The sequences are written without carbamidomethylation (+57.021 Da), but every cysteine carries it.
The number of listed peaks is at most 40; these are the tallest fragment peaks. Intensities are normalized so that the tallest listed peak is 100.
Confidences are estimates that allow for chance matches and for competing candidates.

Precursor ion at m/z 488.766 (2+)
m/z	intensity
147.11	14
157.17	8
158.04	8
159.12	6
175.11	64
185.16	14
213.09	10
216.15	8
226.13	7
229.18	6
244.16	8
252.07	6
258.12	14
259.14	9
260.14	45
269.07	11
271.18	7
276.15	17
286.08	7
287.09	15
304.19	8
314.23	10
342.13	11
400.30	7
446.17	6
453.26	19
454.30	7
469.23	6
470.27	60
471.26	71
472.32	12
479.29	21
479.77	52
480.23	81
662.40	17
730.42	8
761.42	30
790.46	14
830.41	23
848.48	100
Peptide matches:
1) KSVGDLTEK	confident
Elemental formula: C41H73N11O16; Monoisotopic mass: 975.5237 Da; Matched intensity: 46%; Bond coverage: 6 of 8; Species: Prymnesium parvum
Peak annotations: 147.11 (y1) | 216.15 (b2) | 244.16 (b5^2) | 258.12 (y2-H2O) | 276.15 (y2) | 287.09 (a3) | 469.23 (b5-H2O) | 470.27 (b5-NH3) | 480.23 (precursor-H2O^2) | 662.40 (y6) | 761.42 (y7) | 830.41 (b8) | 848.48 (y8)

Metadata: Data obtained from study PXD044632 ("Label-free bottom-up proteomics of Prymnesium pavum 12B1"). Taxonomy: Prymnesium parvum. The sample: strain: 12B1; material: lyophilized cell pellet; extract: tryptic peptides (urea/SDS lysate). The proteins underwent trypsin digestion. Acquisition details: instrument Orbitrap Fusion, fragmentation CID. The fragment scans are low resolution (about ±0.5 m/z).